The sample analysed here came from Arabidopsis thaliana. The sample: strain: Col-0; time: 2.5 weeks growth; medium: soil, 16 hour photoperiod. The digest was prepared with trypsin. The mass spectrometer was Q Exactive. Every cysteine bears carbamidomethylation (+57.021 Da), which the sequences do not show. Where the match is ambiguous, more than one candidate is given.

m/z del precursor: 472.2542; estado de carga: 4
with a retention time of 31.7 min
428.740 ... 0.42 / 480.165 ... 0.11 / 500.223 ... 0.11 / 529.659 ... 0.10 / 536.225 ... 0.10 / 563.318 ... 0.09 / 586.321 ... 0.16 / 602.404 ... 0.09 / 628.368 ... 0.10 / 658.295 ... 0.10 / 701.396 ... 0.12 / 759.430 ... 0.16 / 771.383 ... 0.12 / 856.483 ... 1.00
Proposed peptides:
  MSQHFASLKPGDVLEVK (confidence 60%)
Neutral mass: 1884.988 Da
Labelled peaks: [(428.740, "y8^2"), (500.223, "SQHF internal"), (628.368, "y12^2"), (759.430, "y7"), (856.483, "y8")]